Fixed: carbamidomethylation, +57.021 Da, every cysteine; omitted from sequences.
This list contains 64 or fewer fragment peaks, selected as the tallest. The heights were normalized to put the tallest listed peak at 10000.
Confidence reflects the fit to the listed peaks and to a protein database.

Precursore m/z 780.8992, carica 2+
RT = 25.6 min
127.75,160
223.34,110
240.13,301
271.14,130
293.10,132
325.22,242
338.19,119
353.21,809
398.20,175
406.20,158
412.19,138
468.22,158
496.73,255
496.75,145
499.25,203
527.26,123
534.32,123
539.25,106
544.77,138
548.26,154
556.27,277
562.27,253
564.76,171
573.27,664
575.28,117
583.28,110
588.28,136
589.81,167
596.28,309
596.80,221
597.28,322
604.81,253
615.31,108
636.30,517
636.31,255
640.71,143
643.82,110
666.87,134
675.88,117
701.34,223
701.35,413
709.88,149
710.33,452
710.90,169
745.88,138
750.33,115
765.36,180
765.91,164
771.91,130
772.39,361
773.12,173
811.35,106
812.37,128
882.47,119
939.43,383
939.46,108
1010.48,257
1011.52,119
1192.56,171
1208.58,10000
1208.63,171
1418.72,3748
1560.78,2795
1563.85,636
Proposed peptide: AAPIPTAQTHFVNGH
Assignment confidence: very high, 99%
Modified residues: none
Monoisotopic mass: 1559.7845 Da
Intensity explained: 68%
Bond coverage: 8 of 14
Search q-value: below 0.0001
Source protein: Peptide methionine sulfoxide reductase MsrA 1 (msrA1, Q9A9I6)
Location: 21-35
Taxon: Caulobacter vibrioides
Termini: one end was not made by the enzyme
Fragment ions:
127.75,160 none
223.34,110 none
240.13,301 none
271.14,130 internal-VNG
293.10,132 none
325.22,242 none
338.19,119 none
353.21,809 none
398.20,175 internal-PTAQ
406.20,158 y7 2+
412.19,138 none
468.22,158 none
496.73,255 y9-H2O 2+
496.75,145 none
499.25,203 internal-PTAQT
527.26,123 none
534.32,123 none
539.25,106 none
544.77,138 none
548.26,154 none
556.27,277 y10 2+
562.27,253 none
564.76,171 none
573.27,664 y5
575.28,117 none
583.28,110 none
588.28,136 none
589.81,167 none
596.28,309 y11-NH3 2+
596.80,221 none
597.28,322 none
604.81,253 none
615.31,108 none
636.30,517 none
636.31,255 none
640.71,143 none
643.82,110 none
666.87,134 none
675.88,117 none
701.34,223 none
701.35,413 y13-NH3 2+
709.88,149 none
710.33,452 y6
710.90,169 none
745.88,138 none
750.33,115 none
765.36,180 none
765.91,164 none
771.91,130 none
772.39,361 none
773.12,173 none
811.35,106 none
812.37,128 none
882.47,119 none
939.43,383 y8
939.46,108 none
1010.48,257 y9
1011.52,119 none
1192.56,171 none
1208.58,10000 y11
1208.63,171 none
1418.72,3748 y13
1560.78,2795 precursor
1563.85,636 none

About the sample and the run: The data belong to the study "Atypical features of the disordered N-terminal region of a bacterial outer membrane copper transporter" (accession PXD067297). Species of origin: Caulobacter vibrioides NA1000. The sample: strain: NA1000; medium: PYE. The proteins underwent trypsin digestion. Instrument of acquisition: timsTOF Pro.